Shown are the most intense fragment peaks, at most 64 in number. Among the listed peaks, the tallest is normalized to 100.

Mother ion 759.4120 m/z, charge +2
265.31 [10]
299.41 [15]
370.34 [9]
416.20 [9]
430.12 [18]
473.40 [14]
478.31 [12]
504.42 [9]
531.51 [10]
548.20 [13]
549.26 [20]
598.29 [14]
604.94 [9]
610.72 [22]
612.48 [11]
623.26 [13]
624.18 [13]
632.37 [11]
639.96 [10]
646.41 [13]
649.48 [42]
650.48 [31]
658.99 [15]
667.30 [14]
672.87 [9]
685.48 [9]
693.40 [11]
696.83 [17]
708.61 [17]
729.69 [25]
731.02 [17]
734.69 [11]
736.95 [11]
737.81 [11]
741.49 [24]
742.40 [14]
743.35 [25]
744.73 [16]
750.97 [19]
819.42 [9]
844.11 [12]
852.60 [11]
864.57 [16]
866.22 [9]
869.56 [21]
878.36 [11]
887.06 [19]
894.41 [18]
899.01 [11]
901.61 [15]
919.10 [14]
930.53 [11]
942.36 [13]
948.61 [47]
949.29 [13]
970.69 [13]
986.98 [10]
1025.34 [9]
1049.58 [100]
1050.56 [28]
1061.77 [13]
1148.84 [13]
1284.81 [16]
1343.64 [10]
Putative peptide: ALNAVTDAITNSLSK
Confidence: almost certain
Alternatives: none close
Mods: none | Chemical formula: C64H112N18O24 | Calculated mass: 1516.8097 Da | Precursor mass error: -0.2 ppm | Share of listed intensity explained: 31% | Observed mass: 1516.809 Da | Order not fixed by the main ion series: A1-N3, A8-I9, N11-L13, S14-K15
Explained peaks: 649.48 -> y6 | 948.61 -> y9 | 1049.58 -> y10 | 1148.84 -> y11 | 299.41 -> b3 | 370.34 -> b4 | 685.48 -> b7 | 869.56 -> b9 | 970.69 -> b10 | 1284.81 -> b13 | 852.60 -> b9-NH3 | 1050.56 -> y10 13C

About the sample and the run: Species listed for the study: Bathymodiolus thermophilus and Bathymodiolus azoricus. Experimental condition: material: gill tissue. Peptides were generated by digestion with trypsin. Fragment m/z values are accurate only to about 0.5.